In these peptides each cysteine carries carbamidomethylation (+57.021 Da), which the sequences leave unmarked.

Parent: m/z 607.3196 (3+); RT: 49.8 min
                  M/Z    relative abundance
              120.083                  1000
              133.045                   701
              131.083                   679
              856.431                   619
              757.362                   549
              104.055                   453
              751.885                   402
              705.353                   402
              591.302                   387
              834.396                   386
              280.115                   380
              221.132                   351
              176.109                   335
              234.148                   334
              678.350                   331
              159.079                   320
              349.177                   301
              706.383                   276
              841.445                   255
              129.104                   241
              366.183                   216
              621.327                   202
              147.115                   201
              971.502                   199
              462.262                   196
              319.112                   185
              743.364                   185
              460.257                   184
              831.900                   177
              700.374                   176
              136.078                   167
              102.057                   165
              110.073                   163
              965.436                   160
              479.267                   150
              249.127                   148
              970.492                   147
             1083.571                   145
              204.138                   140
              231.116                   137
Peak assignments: y1 +K (147.12), y2 +G (204.14), y6 (706.38), y9 +GAH (971.50), y13²⁺ (700.37), b2 +FT (249.13), b6 (621.33), y1-H2O (129.10), y11-H2O²⁺ (591.30), b2-H2O (231.12), b14-H2O²⁺ (743.36), a2 (221.13), E immonium (102.06), H immonium (110.07), F immonium (120.08), Y immonium (136.08)
Proposed peptide: FTTASIDLGAHPEYLGK (prob. 90%)
Error: +11.9 ppm
Share of listed intensity explained: 34%
Cleavages seen: 7 of 16
Cleavage: one end was not made by the enzyme
Order not shown by the fragments: F1-T2, T3-A4, S5-I6, D7-L8, G9-H11, P12-L15

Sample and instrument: Proteolytic enzyme: trypsin. Tandem mass spectra were obtained on Q Exactive HF-X by means of HCD fragmentation.